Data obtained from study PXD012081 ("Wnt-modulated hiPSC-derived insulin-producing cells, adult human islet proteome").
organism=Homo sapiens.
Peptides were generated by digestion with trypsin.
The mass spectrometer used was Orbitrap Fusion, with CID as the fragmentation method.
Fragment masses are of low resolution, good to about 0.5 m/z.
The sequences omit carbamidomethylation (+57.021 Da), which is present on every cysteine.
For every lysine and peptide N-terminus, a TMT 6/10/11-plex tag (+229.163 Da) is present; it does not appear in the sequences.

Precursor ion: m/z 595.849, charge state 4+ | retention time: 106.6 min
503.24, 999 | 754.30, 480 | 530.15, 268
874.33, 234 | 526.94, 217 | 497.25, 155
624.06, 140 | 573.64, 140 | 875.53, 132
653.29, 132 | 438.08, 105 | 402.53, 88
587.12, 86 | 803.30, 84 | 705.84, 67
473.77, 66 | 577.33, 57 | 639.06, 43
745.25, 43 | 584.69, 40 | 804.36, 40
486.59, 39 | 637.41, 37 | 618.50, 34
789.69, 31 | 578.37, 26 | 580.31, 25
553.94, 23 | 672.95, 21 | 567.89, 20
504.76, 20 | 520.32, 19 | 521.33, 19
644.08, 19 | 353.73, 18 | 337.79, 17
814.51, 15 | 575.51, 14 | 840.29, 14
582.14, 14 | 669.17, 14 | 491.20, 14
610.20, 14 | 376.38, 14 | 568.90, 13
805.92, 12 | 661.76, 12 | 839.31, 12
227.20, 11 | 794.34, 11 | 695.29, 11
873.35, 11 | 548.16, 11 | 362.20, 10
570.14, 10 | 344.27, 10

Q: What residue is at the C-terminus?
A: Lysine, symbol K.

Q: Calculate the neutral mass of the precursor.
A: Subtract 1.00728 from the m/z and multiply the result by 4: 2379.367 Da.

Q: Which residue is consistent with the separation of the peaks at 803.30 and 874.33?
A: Peak-to-peak difference 71.03; matches alanine (A), residue mass 71.04.

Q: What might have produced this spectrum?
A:
- IYAPEAPYTSPDKLK 99%

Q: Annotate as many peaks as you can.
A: 530.15 y5++, 573.64 y6++, 624.06 y7++, 754.30 y9++, 503.24 y9+++, 789.69 y10++, 526.94 y10+++, 577.33 b3, 803.30 b5, 874.33 b6, 567.89 b8++, 618.50 b9++, 653.29 b10-H2O++ or b10-NH3++, 578.37 b3 isotope, 804.36 b5 isotope, 875.53 b6 isotope

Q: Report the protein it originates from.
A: Sister chromatid cohesion protein PDS5 homolog B (PDS5B, Q9NTI5), residues 90 to 104.

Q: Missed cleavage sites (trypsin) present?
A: 1 in total, after K13.

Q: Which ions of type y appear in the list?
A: y5, y6, y7, y9 and y10.

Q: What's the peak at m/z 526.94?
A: The peak at m/z 526.94 belongs to y10+++, i.e. the last 10 residues (APYTSPDKLK), charge 3+.